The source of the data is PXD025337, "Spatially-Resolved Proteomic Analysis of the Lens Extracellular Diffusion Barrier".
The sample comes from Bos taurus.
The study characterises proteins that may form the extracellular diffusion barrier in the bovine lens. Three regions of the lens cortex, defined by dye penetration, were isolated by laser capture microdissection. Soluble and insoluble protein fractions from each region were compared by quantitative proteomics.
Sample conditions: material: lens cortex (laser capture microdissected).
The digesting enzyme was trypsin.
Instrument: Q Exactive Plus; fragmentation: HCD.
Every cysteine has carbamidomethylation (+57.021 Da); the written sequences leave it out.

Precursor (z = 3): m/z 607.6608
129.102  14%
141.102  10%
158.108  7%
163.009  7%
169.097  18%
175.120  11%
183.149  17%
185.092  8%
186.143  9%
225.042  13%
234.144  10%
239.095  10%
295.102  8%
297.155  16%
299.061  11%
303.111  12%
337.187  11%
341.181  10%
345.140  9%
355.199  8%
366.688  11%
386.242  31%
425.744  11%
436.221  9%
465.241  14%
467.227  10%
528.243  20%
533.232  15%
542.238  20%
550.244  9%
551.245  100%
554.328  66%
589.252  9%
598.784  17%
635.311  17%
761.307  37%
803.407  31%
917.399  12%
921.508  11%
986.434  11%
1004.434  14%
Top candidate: PGSGPAPAPAPAPAQPAPAAK (high)
Modifications: none; Precursor mass error: +1.4 ppm; Share of listed intensity explained: 31%; Bond coverage: 7 of 20; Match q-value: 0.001; Species: Bos taurus; Measured neutral mass: 1819.961 Da; Termini: one end was not made by the enzyme
Fragment ions: 386.242 y4 | 554.328 y6 +PA | 425.744 y9²⁺ +PAQ | 921.508 y10 +A | 467.227 b6 | 635.311 b8 +PA | 803.407 b10 +PA | 129.102 y1-H2O | 297.155 int. PAQ | 337.187 int. PAPA